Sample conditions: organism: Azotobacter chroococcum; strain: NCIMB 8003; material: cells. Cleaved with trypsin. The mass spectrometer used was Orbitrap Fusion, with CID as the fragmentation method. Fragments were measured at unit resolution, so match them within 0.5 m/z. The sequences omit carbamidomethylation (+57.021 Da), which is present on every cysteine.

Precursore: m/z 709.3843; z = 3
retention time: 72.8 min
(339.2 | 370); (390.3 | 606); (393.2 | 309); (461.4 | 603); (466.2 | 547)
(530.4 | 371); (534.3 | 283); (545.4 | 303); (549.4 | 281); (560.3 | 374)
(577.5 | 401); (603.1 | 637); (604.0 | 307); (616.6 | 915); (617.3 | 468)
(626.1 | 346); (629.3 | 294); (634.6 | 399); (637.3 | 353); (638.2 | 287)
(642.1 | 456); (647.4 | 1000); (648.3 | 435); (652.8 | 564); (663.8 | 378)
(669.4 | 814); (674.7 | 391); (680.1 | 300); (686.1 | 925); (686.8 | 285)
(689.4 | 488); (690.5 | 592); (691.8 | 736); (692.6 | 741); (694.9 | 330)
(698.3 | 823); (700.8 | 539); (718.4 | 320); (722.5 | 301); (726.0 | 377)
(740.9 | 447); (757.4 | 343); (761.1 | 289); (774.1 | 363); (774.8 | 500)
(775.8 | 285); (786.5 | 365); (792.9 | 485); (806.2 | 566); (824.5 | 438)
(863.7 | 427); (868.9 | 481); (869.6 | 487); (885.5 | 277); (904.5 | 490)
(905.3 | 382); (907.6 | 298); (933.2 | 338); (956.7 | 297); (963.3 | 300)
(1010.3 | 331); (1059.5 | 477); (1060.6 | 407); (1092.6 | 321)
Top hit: APGLPIDGPLQYDAASVASVGK
Match confidence: 0.90
Molecular formula: C95H152N24O31 | Theoretical neutral mass: 2125.1055 Da | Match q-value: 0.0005
Annotated peaks: 339.2 is b4, 390.3 is y4, 461.4 is y5, 530.4 is b11^2+, 534.3 is y11^2+, 549.4 is b6, 560.3 is y6, 629.3 is y7-H2O, 647.4 is y7, 648.3 is y7 iso1, 669.4 is b13^2+, 718.4 is y8, 740.9 is b15^2+, 868.9 is b18^2+, 885.5 is y18-H2O^2+, 904.5 is y10, 1059.5 is b11, 1060.6 is b11 iso1